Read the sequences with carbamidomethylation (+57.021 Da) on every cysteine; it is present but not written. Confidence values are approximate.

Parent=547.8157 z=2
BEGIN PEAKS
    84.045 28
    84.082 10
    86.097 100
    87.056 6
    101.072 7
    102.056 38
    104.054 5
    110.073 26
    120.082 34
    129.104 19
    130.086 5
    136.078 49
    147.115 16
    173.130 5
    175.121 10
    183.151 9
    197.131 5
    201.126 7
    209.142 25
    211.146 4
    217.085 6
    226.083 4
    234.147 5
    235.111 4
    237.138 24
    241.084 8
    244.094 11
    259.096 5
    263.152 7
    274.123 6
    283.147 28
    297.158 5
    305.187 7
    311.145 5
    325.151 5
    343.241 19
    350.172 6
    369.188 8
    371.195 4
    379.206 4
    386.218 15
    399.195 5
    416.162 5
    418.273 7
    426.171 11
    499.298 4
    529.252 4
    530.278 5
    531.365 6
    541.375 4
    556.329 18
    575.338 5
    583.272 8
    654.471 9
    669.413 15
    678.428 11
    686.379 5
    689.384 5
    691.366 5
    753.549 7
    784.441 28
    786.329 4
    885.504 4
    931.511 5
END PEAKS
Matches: {"ESSLFIIASK": "90%"}
PTMs: none
Monoisotopic mass: 1093.6019 Da
Matched intensity: 37%
Backbone bonds with an ion: 6 of 9
Taxon: Homo sapiens
Measured neutral mass: 1093.617 Da
Interpreted peaks: y1 +K at 147.115; y2 +S at 234.147; y3 +A at 305.187; y4 +I at 418.273; y6 +FI at 678.428; b2 +ES at 217.085; y1-H2O at 129.104; b4-H2O at 399.195; a1 at 102.056; imm. E-H2O at 84.045; imm. K-NH3 at 84.082; imm. L/I at 86.097; imm. F at 120.082

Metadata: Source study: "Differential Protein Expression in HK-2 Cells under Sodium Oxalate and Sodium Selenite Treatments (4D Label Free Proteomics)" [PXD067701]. The sample is from Homo sapiens. The sample: strain: HK-2; material: cells. Enzyme used for proteolysis: trypsin. MS/MS on Q Exactive, fragmentation by HCD.